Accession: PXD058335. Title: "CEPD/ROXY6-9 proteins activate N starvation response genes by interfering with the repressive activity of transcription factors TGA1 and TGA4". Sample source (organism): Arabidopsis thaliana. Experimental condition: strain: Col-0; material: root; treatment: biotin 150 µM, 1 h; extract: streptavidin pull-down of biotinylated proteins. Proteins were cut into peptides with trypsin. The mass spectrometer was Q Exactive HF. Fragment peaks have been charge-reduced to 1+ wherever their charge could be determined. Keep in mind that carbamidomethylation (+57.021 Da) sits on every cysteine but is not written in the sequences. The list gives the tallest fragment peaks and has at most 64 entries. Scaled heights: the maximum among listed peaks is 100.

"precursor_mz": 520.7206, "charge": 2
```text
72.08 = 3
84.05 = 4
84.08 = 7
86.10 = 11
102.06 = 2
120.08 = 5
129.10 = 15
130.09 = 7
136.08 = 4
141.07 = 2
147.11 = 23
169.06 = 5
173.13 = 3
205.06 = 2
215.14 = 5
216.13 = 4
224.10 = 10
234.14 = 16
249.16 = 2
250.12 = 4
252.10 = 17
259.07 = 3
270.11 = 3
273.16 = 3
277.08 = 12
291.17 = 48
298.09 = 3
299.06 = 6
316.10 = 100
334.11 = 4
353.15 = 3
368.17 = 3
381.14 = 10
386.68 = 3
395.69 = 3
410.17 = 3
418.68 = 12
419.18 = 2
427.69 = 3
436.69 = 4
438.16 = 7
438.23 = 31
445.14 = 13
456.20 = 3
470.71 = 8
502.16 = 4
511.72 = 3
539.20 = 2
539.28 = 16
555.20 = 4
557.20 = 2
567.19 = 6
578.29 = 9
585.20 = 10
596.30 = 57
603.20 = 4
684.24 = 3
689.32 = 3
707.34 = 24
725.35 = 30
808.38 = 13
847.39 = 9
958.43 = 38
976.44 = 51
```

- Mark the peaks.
  b3 316.10 | y6 596.30 | y3 291.17 | y4 438.23 | y7 725.35 | y7-H2O 707.34 | y1 147.11 | b3-CH4SO 252.10 | y5 539.28 | y2 234.14 | y1-H2O 129.10 | b4 445.14 | y8-CH4SO 808.38 | int(M(ox)E) 277.08 | b6-H2O 585.20 | b4-CH4SO 381.14 | y6-H2O 578.29 | y1-NH3 130.09 | immonium K-NH3 84.08 | b5-CH4SO 438.16 | b2 169.06 | immonium F 120.08 | y8++ 436.69 | b5 502.16 | b6 603.20 | int(GM(ox)E) 334.11 | a1 84.05 | y2-H2O 216.13 | y3-H2O 273.16 | y9-H2O++ 456.20 | y8-H2O++ 427.69 | b3-H2O 298.09 | prec-H2O++ 511.72 | int(M(ox)E-H2O) 259.07 | int(GM(ox)) 205.06 | immonium E 102.06 | a2 141.07

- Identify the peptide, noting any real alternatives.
  - (pyro)-QGM(ox)EGTFGSK [firm, 99%]